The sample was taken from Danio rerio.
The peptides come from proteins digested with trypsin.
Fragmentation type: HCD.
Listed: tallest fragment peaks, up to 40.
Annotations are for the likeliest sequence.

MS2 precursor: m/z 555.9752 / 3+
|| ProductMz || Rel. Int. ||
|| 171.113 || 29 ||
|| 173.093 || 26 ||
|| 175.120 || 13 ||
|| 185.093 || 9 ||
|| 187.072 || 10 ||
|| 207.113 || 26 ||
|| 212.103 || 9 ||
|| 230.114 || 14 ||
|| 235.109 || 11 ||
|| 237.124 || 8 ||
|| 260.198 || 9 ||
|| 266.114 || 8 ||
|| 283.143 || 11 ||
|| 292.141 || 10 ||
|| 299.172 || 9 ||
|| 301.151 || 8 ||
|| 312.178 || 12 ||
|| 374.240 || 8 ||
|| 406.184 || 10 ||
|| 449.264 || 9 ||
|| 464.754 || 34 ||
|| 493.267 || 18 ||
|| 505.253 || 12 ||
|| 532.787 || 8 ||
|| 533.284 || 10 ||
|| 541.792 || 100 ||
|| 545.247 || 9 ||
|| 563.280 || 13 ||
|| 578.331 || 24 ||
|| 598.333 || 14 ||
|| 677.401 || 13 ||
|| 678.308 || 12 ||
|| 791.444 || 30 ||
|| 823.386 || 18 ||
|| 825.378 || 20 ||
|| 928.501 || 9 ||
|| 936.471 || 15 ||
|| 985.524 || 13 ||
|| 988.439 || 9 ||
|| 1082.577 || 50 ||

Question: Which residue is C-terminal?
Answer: Lysine (K).

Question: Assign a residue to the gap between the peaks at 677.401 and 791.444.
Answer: For a gap of 114.043, the match is asparagine (N), with residue mass 114.043.

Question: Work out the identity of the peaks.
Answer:
mz,ion
260.198,y2 +IK
374.240,y3 +N
578.331,y5 +GF
677.401,y6 +V
791.444,y7 +N
928.501,y8 +H
464.754,y8^2+
985.524,y9 +G
493.267,y9^2+
1082.577,y10 +P
541.792,y10^2+
598.333,y11^2+ +L
171.113,b2 +GL
299.172,b3 +Q
533.284,y10-NH3^2+
173.093,internal-TA
212.103,internal-QT-H2O
230.114,internal-QT
283.143,internal-QTA-H2O
292.141,internal-PGH
301.151,internal-QTA
406.184,internal-PGHN
505.253,internal-PGHNV

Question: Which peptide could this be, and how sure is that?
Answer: GLQTALPGHNVGFNIK 99%

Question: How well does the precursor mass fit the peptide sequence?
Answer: Computed m/z 555.9739, giving +2.4 ppm error.